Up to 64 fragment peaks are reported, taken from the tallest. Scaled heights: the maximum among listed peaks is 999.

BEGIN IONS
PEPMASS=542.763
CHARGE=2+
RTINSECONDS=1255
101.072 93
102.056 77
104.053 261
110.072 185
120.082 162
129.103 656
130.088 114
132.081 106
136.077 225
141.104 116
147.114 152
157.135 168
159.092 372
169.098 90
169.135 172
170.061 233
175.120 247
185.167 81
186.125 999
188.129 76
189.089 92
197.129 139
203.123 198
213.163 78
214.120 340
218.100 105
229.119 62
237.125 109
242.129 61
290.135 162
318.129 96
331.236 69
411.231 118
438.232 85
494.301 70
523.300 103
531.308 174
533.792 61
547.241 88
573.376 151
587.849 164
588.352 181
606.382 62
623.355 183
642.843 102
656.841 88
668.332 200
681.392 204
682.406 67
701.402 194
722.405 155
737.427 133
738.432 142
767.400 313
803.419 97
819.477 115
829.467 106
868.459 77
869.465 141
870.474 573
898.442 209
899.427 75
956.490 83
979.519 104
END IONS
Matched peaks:
* 101.072 = imm. Q
* 102.056 = imm. E
* 104.053 = imm. M
* 129.103 = y1-H2O
* 130.088 = y1-NH3
* 136.077 = imm. Y
* 147.114 = y1
* 159.092 = imm. W
* 290.135 = a2
* 318.129 = b2
* 668.332 = y5
* 767.400 = y6
* 898.442 = y7
Candidate: WMVTEYQK
Match probability: 99%
Modifications: none | Chemical formula: C50H73N11O14S | Monoisotopic mass: 1083.5059 Da | Bond coverage: 4 of 7 | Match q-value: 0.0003 | Protein: Pyruvate, phosphate dikinase (DEACI_1288, A0A8S0X7P4) | Position in protein: 177-184 | Organism: Acididesulfobacillus acetoxydans | Precursor neutral mass: 1083.511 Da | Order not fixed by the main ion series: T4-Q7

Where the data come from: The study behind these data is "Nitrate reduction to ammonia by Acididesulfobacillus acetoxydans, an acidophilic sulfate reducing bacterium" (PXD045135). The sample originates from Acididesulfobacillus acetoxydans. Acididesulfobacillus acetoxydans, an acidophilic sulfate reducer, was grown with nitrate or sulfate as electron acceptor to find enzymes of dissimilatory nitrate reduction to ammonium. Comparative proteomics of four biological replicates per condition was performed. Sample conditions: strain: DSM 29876; material: cells; medium: anoxic basal medium with glycerol and yeast extract; time: mid-exponential phase; treatment: sulfate as electron acceptor (20 mM sulfate). Proteolytic enzyme: trypsin. Which instrument and fragmentation? Orbitrap Exploris 480 and HCD.